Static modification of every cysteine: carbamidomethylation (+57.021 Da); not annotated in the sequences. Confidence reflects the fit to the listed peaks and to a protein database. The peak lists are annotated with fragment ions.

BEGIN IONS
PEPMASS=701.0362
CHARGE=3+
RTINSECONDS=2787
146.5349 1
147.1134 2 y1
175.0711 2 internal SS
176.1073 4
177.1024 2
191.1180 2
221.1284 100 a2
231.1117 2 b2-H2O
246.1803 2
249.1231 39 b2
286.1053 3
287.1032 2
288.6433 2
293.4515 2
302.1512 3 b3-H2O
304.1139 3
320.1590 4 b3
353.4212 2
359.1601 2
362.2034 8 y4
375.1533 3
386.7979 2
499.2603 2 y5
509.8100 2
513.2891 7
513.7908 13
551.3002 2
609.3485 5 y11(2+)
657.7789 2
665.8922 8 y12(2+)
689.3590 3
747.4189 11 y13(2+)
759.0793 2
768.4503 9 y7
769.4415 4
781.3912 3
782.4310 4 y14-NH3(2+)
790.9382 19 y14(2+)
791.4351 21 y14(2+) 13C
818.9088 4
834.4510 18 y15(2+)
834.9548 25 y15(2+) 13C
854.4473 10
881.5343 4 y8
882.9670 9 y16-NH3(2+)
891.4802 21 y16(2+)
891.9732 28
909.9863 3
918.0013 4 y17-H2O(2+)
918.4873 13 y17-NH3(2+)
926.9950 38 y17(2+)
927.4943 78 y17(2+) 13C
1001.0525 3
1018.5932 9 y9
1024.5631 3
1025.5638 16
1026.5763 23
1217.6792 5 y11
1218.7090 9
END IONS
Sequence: TFANSSYLAQHIRIHSGAK
Confidence: 0.99
Not ruled out: none in contention
Molecular formula: C93H145N29O27 | Calculated mass: 2100.0865 Da | Error: +0.1 ppm | Bonds covered: 13 of 18 | Source protein: Zinc finger protein 384 (ZNF384, Q8TF68) | Measured neutral mass: 2100.087 Da | Order not fixed by the main ion series: T1-F2, A9-Q10, R13-I14, S16-A18

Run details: Source species: Homo sapiens. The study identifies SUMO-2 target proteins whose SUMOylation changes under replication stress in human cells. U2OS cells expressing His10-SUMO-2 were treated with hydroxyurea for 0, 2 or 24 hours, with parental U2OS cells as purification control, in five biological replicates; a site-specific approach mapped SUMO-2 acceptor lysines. Experimental condition: strain: U2OS; extract: His10-SUMO-2 conjugate purification (denaturing). Protease for the digest: trypsin. Peptide fragmentation: HCD.